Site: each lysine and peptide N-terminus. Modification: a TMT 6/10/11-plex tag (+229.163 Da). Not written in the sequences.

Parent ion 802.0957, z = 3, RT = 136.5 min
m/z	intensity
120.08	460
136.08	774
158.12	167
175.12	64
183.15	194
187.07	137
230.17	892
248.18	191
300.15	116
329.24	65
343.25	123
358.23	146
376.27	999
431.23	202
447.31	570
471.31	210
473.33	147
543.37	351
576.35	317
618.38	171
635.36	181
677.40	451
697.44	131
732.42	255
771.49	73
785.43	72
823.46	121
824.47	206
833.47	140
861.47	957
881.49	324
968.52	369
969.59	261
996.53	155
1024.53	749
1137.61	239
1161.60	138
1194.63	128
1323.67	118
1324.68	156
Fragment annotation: [(120.08, "Imm-F"), (136.08, "Imm-Y"), (187.07, "int. GE"), (230.17, "tag ion"), (300.15, "int. LGE"), (358.23, "b1"), (376.27, "y1"), (447.31, "y2"), (471.31, "b2"), (576.35, "y3"), (618.38, "b3"), (677.40, "y4"), (732.42, "b4"), (824.47, "y5"), (833.47, "a5"), (861.47, "b5"), (881.49, "y6"), (968.52, "y7"), (996.53, "a6"), (1024.53, "b6"), (1137.61, "b7"), (1194.63, "b8"), (1323.67, "b9"), (1324.68, "b9+i")]
Peptide matches:
1) QLFNEYLGELSGFTEAK, firm, 99%
Mass error: -3.1 ppm
Matched intensity: 78%
Bond coverage: 16 of 16
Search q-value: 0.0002
Protein: Uncharacterized protein, isoform C (mdcds_8484, M9PCP3)
Location: 488-504

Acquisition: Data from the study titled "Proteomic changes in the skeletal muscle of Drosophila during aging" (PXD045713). Species of origin: Drosophila melanogaster. Sample conditions: run type: fraction series; strain: w1118; material: thorax (skeletal muscle), male; mixed conditions: age 1 week and 8 weeks; fraction: 1. The proteins had been digested by trypsin. Instrument and fragmentation method: Orbitrap Fusion, HCD.